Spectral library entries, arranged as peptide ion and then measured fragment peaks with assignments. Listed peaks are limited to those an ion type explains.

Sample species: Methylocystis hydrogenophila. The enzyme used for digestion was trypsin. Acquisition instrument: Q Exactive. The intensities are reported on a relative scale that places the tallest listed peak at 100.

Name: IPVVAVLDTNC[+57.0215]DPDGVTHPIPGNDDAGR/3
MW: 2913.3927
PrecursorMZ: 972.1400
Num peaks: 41
211.144 38 b2
270.181 10 int(VVA)
296.196 44 int(PVV)
303.178 30 y3
310.213 33 b3
367.234 55 int(PVVA)
381.288 14 a4
409.281 25 b4
418.204 19 y4
452.322 6 a5
466.302 43 int(PVVAV)
480.318 36 b5
551.392 12 a6
574.774 8 y11²⁺
579.386 48 b6
607.279 8 int(PDGVTH)
692.468 8 b7
703.344 18 y14²⁺
801.348 91 y8
807.502 9 b8
809.383 71 y16²⁺
914.438 7 y9
946.920 7 y18²⁺
966.468 6 p-NH3³⁺
1003.939 11 y19²⁺
1011.484 100 y10
1054.458 28 y20²⁺
1111.972 46 y21²⁺
1148.544 18 y11
1159.510 6 y22-H2O²⁺
1168.515 50 y22²⁺
1209.530 7 y23-NH3²⁺
1218.054 25 y23²⁺
1245.054 8 y24-NH3²⁺
1249.591 18 y12
1253.571 41 y24²⁺
1303.106 19 y25²⁺
1352.642 7 y26²⁺
1353.133 15 y26²⁺ iso1
1405.686 19 y14
1617.763 29 y16
Chance of being right: 0.99

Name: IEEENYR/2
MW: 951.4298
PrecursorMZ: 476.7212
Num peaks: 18
84.045 2 imm(E-H2O)
86.097 100 imm(L/I)
102.055 5 imm(E)
136.076 2 imm(Y)
175.119 7 y1
215.139 32 a2
241.083 3 int(EE-H2O)
243.134 18 b2
259.092 1 int(EE)
321.155 1 y2-NH3
338.182 2 y2
435.199 2 y3-NH3
452.225 6 y3
581.268 10 y4
692.294 3 y5-H2O
710.310 44 y5
821.342 5 y6-H2O
839.352 31 y6
Chance of being right: 0.99

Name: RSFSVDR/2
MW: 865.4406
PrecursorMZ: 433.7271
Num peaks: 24
72.082 17 imm(V)
88.040 3 imm(D)
112.087 18 imm(R-NH3)
120.081 7 imm(F)
157.109 12 y1-H2O
158.093 13 y1-NH3
175.119 100 y1
227.114 2 b2-NH3
235.109 2 int(SF)
273.119 10 y2-NH3
290.147 2 y2
372.188 1 y3-NH3
424.722 14 p-H2O²⁺
425.215 60 p-NH3²⁺
460.227 1 b4-H2O
461.211 1 b4-NH3
476.248 3 y4
478.239 7 b4
549.311 6 a5
577.311 11 b5
623.316 6 y5
675.310 7 b6-NH3
692.337 40 b6
710.346 22 y6
Chance of being right: 0.99

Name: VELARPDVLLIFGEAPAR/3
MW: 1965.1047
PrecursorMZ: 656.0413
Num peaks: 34
157.134 6 int(LA-CO)
169.097 3 int(AP)
175.119 13 y1
185.128 7 int(LA)
199.180 7 int(LL-CO)
201.123 8 a2
205.097 5 int(FG)
215.139 3 int(EL-CO)
227.175 5 int(LL)
229.117 6 b2
243.134 6 int(EL)
326.182 13 y3-NH3
343.209 14 y3
374.194 3 y7²⁺
397.220 3 y4-NH3
414.246 30 y4
440.751 6 b8²⁺
497.291 13 b9²⁺
543.290 17 y5
553.832 10 b10²⁺
569.343 4 b5
600.310 90 y6
747.378 100 y7
781.420 18 b7
852.488 4 a8
860.462 29 y8
869.506 11 y16²⁺
880.490 30 b8
965.584 5 a9
973.542 8 y9
993.573 56 b9
1078.659 9 a10
1106.657 69 b10
1219.742 17 b11
Chance of being right: 0.99

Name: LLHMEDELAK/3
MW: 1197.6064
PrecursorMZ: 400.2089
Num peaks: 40
84.045 8 imm(E-H2O)
84.081 17 imm(K-NH3)
86.097 100 imm(L/I)
102.055 14 imm(E)
104.053 10 imm(M)
110.072 25 imm(H)
129.102 22 y1-H2O
130.086 18 y1-NH3
147.113 28 y1
199.181 6 a2
200.140 6 y2-H2O
218.150 26 y2
223.155 9 int(LH-CO)
245.077 4 int(ED)
251.150 31 int(LH)
269.107 4 int(HM)
331.234 14 y3
346.224 2 b3-H2O
358.159 3 int(DEL)
364.234 17 b3
370.177 2 b6²⁺
382.190 6 int(LHM)
442.266 6 y4-H2O
460.277 6 y4
477.721 6 y8-H2O²⁺
486.726 43 y8²⁺
495.278 2 b4
505.162 2 int(MEDE)
511.234 3 int(LHME)
513.175 5 int(HMED)
534.261 4 y9-H2O²⁺
543.268 20 y9²⁺
575.303 7 y5
624.319 2 b5
686.334 3 y6-H2O
704.345 8 y6
739.347 6 b6
817.375 3 y7-H2O
835.386 26 y7
868.385 9 b7
Chance of being right: 0.99